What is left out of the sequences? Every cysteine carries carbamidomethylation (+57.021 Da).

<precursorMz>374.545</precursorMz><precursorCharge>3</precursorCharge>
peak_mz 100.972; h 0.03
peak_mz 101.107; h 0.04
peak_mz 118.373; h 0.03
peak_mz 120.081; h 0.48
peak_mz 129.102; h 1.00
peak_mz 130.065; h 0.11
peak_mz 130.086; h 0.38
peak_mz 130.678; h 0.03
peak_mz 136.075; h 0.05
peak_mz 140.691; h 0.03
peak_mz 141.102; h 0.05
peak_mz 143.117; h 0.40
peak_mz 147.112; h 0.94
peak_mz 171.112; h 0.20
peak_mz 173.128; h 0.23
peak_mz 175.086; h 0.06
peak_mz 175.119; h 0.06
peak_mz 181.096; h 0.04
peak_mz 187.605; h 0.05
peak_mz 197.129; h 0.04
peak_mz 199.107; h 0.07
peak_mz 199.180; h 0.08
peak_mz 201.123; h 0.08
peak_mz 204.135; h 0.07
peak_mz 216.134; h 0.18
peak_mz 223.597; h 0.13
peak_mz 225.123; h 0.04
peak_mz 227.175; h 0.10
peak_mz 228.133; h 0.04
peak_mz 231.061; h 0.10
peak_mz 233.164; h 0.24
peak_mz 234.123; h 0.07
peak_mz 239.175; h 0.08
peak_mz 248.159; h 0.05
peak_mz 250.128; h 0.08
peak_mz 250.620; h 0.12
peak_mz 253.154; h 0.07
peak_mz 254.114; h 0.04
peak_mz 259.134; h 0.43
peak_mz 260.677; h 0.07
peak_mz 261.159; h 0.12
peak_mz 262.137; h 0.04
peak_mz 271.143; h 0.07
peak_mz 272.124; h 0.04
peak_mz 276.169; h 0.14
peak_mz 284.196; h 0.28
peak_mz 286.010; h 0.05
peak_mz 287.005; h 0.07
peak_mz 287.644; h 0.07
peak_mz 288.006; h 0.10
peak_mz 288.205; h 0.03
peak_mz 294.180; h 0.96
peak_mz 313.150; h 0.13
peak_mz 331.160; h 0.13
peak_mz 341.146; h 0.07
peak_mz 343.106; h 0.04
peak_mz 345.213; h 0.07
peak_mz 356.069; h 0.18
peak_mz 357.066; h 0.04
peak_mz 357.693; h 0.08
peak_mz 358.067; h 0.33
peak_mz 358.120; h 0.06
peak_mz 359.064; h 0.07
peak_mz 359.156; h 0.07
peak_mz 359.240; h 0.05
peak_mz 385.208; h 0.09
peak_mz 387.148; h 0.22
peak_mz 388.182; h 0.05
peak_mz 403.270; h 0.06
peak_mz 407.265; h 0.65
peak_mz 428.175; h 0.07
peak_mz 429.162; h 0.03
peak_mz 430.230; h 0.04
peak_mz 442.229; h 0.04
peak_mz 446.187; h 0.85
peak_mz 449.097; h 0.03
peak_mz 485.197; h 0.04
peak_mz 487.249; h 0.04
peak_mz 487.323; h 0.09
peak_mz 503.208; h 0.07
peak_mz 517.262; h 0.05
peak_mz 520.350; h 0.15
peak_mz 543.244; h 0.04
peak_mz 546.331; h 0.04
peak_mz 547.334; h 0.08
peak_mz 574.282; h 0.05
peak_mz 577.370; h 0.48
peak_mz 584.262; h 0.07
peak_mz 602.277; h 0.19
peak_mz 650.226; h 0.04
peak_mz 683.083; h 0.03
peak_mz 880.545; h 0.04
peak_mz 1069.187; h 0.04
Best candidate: SKDDVGLLFK (secure)
Mods: none
Chemical formula: C51H84N12O16
Monoisotopic mass: 1120.6128 Da
Bonds covered: 8 of 9
Protein match: protein-histidine N-methyltransferase (Mp_7g19620, A0AAF6C1H8)
Protein positions: 145-154
Protein's organism: Marchantia polymorpha
Precursor neutral mass: 1120.613 Da
Matched peaks:
* 101.107 = imm. K
* 120.081 = imm. F
* 129.102 = y1-H2O
* 130.086 = y1-NH3
* 143.117 = internal GL-CO
* 147.112 = y1
* 171.112 = internal GL
* 199.107 = b2-NH3
* 199.180 = internal LL-CO
* 204.135 = y3(2+)
* 216.134 = b2
* 223.597 = b4(2+)
* 227.175 = internal LL
* 231.061 = internal DD
* 233.164 = internal LF-CO
* 260.677 = y4(2+)
* 261.159 = internal LF
* 272.124 = internal DVG
* 276.169 = y2-H2O
* 284.196 = internal GLL
* 294.180 = y2
* 313.150 = b3-H2O
* 331.160 = b3
* 359.156 = internal KDD
* 385.208 = internal DVGL
* 387.148 = internal DDVG
* 407.265 = y3
* 428.175 = b4-H2O
* 429.162 = b4-NH3
* 446.187 = b4
* 520.350 = y4
* 574.282 = a6
* 577.370 = y5
* 584.262 = b6-H2O
* 602.277 = b6

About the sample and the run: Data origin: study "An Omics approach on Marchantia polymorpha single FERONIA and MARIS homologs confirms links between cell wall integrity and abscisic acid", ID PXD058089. organism=Marchantia polymorpha. The protease used was trypsin. Instrument = Q Exactive Plus; fragmentation = HCD.